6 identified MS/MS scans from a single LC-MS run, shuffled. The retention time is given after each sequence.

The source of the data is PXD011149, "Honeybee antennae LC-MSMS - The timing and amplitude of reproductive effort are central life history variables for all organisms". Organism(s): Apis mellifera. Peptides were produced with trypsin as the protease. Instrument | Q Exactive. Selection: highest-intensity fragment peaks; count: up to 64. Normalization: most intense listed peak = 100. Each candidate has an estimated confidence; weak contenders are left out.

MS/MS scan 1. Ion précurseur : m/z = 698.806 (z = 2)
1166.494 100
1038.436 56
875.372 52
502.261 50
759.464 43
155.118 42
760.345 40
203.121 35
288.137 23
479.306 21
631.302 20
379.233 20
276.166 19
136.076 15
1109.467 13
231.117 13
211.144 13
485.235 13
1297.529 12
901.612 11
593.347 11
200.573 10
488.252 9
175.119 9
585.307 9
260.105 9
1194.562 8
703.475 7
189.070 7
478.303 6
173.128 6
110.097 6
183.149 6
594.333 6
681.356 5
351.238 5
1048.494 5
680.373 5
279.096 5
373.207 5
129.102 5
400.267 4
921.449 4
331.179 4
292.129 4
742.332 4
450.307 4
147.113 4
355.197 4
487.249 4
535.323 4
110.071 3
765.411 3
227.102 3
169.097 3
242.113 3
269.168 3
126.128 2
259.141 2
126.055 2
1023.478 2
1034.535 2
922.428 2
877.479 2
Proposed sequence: VMGAYDEEPETR, probability 0.99
Assigned peaks:
m/z 175.119: y1
m/z 276.166: y2
m/z 502.261: y4
m/z 631.302: y5
m/z 760.345: y6
m/z 875.372: y7
m/z 1038.436: y8
m/z 1109.467: y9
m/z 1166.494: y10
m/z 1297.529: y11
m/z 231.117: b2
m/z 288.137: b3
m/z 259.141: y2-NH3
m/z 485.235: y4-NH3
m/z 742.332: y6-H2O
m/z 203.121: a2
m/z 189.070: int MG
m/z 227.102: int EP
m/z 260.105: int MGA
m/z 279.096: int YD
m/z 292.129: int GAY
m/z 136.076: imm(Y)
Elution time: 17.7 minutes

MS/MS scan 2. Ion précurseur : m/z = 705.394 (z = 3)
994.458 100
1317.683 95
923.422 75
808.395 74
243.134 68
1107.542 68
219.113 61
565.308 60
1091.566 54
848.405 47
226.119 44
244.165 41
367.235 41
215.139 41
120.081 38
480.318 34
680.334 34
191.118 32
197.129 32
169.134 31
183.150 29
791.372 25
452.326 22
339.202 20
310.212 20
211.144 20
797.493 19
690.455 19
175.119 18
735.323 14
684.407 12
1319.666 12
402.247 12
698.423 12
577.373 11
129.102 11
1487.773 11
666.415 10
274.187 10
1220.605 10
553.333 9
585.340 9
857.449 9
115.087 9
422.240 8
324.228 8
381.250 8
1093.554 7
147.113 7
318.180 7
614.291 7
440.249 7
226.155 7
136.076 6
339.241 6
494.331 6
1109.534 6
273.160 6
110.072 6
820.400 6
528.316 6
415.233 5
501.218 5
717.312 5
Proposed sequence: FAVPVIGLPILADQDYQVR, probability 0.99
Assigned peaks:
m/z 175.119: y1
m/z 274.187: y2
m/z 402.247: y3
m/z 565.308: y4
m/z 680.334: y5
m/z 808.395: y6
m/z 923.422: y7
m/z 994.458: y8
m/z 1107.542: y9
m/z 1317.683: y11
m/z 1487.773: y13
m/z 219.113: b2
m/z 318.180: b3
m/z 415.233: b4
m/z 684.407: b7
m/z 797.493: b8
m/z 791.372: y6-NH3
m/z 191.118: a2
m/z 169.134: int VP-CO
m/z 183.150: int LP-CO
m/z 197.129: int VP
m/z 211.144: int LP
m/z 310.212: int PVI
m/z 324.228: int LPI
m/z 367.235: int AVPV
m/z 381.250: int IGLP
m/z 480.318: int PVIGL
m/z 577.373: int PVIGLP
m/z 120.081: imm(F)
m/z 136.076: imm(Y)
Elution time: 101.6 minutes

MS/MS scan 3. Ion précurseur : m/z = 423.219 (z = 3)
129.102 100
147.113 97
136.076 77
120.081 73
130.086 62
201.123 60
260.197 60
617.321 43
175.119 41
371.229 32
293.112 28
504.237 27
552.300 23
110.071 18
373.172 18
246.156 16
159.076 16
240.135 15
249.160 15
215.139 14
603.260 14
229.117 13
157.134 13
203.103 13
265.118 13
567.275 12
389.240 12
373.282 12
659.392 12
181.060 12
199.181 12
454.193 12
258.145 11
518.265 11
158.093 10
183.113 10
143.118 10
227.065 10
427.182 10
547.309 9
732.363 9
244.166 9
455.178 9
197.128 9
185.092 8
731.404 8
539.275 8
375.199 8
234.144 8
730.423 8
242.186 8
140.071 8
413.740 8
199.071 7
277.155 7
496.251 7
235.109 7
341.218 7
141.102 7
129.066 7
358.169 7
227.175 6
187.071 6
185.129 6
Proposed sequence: TEKEDLYEIK, probability 0.99
Assigned peaks:
m/z 147.113: y1
m/z 260.197: y2
m/z 389.240: y3
m/z 552.300: y4
m/z 603.260: b5
m/z 129.102: y1-H2O
m/z 130.086: y1-NH3
m/z 242.186: y2-H2O
m/z 371.229: y3-H2O
m/z 203.103: a2
m/z 373.172: int KED
m/z 136.076: imm(Y)
Elution time: 21.7 minutes

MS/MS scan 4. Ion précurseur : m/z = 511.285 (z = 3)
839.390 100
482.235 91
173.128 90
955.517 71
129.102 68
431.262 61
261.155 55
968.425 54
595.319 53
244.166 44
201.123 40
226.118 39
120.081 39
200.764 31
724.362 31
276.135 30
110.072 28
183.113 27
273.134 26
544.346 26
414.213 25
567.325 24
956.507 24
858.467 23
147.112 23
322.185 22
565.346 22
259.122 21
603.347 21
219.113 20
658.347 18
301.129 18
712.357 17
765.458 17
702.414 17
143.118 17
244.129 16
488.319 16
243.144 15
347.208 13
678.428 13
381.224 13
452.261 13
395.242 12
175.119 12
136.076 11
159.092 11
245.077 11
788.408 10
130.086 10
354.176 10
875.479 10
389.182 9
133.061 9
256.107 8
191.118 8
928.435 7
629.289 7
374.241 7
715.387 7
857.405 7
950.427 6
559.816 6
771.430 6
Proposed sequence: NWLPQQSILAHPK, probability 0.99
Assigned peaks:
m/z 147.112: y1
m/z 244.166: y2
m/z 381.224: y3
m/z 191.118: y3²⁺
m/z 452.261: y4
m/z 565.346: y5
m/z 678.428: y6
m/z 765.458: y7
m/z 559.816: y10²⁺
m/z 301.129: b2
m/z 414.213: b3
m/z 129.102: y1-H2O
m/z 130.086: y1-NH3
m/z 273.134: a2
m/z 110.072: imm(H)
m/z 159.092: imm(W)
Looks chimeric with: EVDRLEDELGINK (3+, m/z 510.60): y2 261.155, y3 374.241, y4 431.262, y5 544.346, y7 788.408, b7 857.405
Elution time: 46.0 minutes

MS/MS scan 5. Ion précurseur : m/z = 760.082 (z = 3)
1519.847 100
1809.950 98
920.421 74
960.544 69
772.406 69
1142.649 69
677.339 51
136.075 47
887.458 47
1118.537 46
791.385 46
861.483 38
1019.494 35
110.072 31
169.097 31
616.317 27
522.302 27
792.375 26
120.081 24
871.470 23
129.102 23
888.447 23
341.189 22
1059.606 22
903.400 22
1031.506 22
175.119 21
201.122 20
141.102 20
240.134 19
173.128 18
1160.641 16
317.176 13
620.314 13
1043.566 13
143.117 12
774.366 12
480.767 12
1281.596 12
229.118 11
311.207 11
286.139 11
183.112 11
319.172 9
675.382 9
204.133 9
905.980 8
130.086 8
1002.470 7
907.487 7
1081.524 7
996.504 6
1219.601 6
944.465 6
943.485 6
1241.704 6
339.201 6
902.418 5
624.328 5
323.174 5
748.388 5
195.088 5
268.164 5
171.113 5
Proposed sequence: VTAIHPELVVTVVENGGMLGSR, probability 0.99
Assigned peaks:
m/z 175.119: y1
m/z 319.172: y3
m/z 620.314: y6
m/z 677.339: y7
m/z 791.385: y8
m/z 920.421: y9
m/z 1019.494: y10
m/z 1219.601: y12
m/z 201.122: b2
m/z 522.302: b5
m/z 748.388: b7
m/z 861.483: b8
m/z 960.544: b9
m/z 1059.606: b10
m/z 774.366: y8-NH3
m/z 902.418: y9-H2O
m/z 903.400: y9-NH3
m/z 1002.470: y10-NH3
m/z 183.112: b2-H2O
m/z 1142.649: b11-H2O
m/z 1241.704: b12-H2O
m/z 1043.566: b21-H2O²⁺
m/z 173.128: a2
m/z 143.117: int LG-CO
m/z 171.113: int LG
m/z 229.118: int VE
m/z 110.072: imm(H)
Looks chimeric with: APAVGIDLGTTYSC[Carbamidomethyl]VGVFQHGK (3+, m/z 759.72): b2 169.097, y2 204.133, b3 240.134, b4 339.201, y3 341.189, y5 616.317, y7 772.406, y8 871.470, y9 1031.506, y10 1118.537, y11 1281.596
Elution time: 107.5 minutes

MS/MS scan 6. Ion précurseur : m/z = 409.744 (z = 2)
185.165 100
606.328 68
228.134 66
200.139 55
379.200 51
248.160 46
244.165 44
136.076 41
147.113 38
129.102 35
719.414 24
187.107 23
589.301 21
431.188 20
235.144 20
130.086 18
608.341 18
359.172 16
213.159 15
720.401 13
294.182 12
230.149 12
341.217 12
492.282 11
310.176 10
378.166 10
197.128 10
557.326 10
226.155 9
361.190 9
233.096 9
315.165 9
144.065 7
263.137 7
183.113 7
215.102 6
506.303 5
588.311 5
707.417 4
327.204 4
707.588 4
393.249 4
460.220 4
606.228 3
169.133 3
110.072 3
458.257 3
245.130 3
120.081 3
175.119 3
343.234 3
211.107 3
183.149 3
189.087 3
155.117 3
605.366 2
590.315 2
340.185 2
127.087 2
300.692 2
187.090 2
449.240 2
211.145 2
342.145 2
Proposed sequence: VINIMTK, probability 0.99
Assigned peaks:
m/z 147.113: y1
m/z 248.160: y2
m/z 379.200: y3
m/z 492.282: y4
m/z 606.328: y5
m/z 719.414: y6
m/z 213.159: b2
m/z 327.204: b3
m/z 129.102: y1-H2O
m/z 130.086: y1-NH3
m/z 230.149: y2-H2O
m/z 361.190: y3-H2O
m/z 588.311: y5-H2O
m/z 589.301: y5-NH3
m/z 310.176: b3-NH3
m/z 185.165: a2
m/z 200.139: int IN-CO
m/z 228.134: int IN
m/z 233.096: int MT
m/z 245.130: int IM
m/z 341.217: int INI
m/z 359.172: int NIM
m/z 460.220: int NIMT
Elution time: 18.3 minutes